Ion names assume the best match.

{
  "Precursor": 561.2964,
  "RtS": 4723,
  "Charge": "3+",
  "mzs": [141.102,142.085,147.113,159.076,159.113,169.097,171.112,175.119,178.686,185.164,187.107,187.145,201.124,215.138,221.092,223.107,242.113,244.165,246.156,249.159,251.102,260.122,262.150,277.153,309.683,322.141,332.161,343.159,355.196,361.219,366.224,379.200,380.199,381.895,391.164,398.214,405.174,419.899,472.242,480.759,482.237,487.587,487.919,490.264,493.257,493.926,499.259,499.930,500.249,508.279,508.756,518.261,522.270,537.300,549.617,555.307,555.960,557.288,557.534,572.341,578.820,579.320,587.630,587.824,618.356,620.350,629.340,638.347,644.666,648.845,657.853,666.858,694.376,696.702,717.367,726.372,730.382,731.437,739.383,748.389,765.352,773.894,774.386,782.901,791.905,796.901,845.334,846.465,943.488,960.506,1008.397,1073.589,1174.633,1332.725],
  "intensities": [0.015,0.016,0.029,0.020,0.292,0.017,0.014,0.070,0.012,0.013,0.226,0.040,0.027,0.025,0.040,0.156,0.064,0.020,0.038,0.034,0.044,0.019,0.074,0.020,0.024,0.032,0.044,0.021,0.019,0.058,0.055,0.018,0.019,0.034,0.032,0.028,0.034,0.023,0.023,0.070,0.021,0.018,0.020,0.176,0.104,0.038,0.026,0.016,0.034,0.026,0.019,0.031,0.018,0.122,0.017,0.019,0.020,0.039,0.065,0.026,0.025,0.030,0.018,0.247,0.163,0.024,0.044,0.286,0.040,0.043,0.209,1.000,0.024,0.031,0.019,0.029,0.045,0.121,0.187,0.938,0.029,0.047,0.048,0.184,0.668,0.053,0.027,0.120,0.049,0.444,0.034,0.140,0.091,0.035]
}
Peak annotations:
| m/z | ion |
|---|---|
| 175.119 | y1 |
| 262.150 | y2 |
| 361.219 | y3 |
| 490.264 | y4 |
| 618.356 | y5 |
| 309.683 | y5^2 |
| 731.437 | y6 |
| 366.224 | y6^2 |
| 846.465 | y7 |
| 960.506 | y8 |
| 480.759 | y8^2 |
| 1073.589 | y9 |
| 537.300 | y9^2 |
| 1174.633 | y10 |
| 587.824 | y10^2 |
| 638.347 | y11^2 |
| 666.858 | y12^2 |
| 748.389 | y13^2 |
| 499.259 | y13^3 |
| 791.905 | y14^2 |
| 187.107 | b2 |
| 943.488 | y8-NH3 |
| 578.820 | y10-H2O^2 |
| 629.340 | y11-H2O^2 |
| 657.853 | y12-H2O^2 |
| 739.383 | y13-H2O^2 |
| 782.901 | y14-H2O^2 |
| 169.097 | b2-H2O |
| 332.161 | b3-H2O |
| 159.113 | a2 |
| 159.076 | GT internal |
| 187.145 | TI-CO internal |
| 215.138 | TI internal |
| 221.092 | YG internal |
| 223.107 | SY-CO internal |
| 242.113 | GTT-H2O internal |
| 251.102 | SY internal |
| 260.122 | GTT internal |
| 322.141 | YGT internal |
| 343.159 | IND internal |
| 579.320 | y10-H2O^2 iso1 |
Plausible peptides:
1. VSYGTTINDIKEVSR [99%]
PTMs: none
Chemical formula: C72H120N20O26
Calculated mass: 1680.8683 Da
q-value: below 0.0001
Protein's organism: Enterocloster hominis
Measured neutral mass: 1680.867 Da
Stretches of unproven order: none

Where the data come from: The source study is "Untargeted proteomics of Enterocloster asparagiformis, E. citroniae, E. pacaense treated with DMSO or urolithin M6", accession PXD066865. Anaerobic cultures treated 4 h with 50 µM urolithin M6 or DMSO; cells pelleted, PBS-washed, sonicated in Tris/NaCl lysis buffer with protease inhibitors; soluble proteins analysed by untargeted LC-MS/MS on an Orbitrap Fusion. Recorded for this sample: material: cell lysate; treatment: vehicle (DMSO); time: 4 h. Cleaved with trypsin. The data come from Orbitrap Fusion.